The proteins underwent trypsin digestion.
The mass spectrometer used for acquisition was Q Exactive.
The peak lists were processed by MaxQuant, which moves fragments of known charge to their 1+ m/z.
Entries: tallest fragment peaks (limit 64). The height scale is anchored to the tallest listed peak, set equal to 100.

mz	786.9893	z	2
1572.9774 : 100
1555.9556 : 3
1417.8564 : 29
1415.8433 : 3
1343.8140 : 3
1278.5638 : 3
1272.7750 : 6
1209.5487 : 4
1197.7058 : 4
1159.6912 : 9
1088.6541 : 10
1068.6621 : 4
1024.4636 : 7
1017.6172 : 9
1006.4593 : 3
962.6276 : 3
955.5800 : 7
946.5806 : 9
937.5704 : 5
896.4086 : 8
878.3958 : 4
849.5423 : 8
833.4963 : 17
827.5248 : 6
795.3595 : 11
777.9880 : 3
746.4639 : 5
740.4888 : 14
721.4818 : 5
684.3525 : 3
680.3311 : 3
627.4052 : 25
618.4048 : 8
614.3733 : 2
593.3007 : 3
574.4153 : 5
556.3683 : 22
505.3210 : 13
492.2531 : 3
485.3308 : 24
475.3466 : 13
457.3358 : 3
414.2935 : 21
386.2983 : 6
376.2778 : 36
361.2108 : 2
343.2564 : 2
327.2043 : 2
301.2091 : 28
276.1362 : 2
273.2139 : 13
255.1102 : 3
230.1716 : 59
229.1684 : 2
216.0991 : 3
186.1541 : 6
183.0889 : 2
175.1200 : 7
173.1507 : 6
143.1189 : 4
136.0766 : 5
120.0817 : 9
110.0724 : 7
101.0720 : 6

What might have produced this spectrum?
[TMT6plex]-ALAAALSQIEK[TMT6plex] (near certain, 99%)

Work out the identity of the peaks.
101.0720 (Q immonium), 216.0991 (int(SQ)), 230.1716 (whole tag), 273.2139 (a1), 301.2091 (b1), 327.2043 (int(LAAA)), 376.2778 (y1), 386.2983 (a2), 414.2935 (b2), 457.3358 (a3), 485.3308 (b3), 505.3210 (y2), 556.3683 (b4), 618.4048 (y3), 627.4052 (b5), 740.4888 (b6), 746.4639 (y4), 777.9880 (parent-H2O^2+), 827.5248 (b7), 833.4963 (y5), 937.5704 (b8-H2O), 946.5806 (y6), 955.5800 (b8), 1017.6172 (y7), 1068.6621 (b9), 1088.6541 (y8), 1159.6912 (y9), 1197.7058 (b10), 1272.7750 (y10), 1572.9774 (parent)

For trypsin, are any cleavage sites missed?
No missed cleavages.

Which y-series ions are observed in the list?
y1, y2, y3, y4, y5, y6, y7, y8, y9 and y10.

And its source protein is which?
Protein RecA (recA, Q0KE78), residues 17 to 27.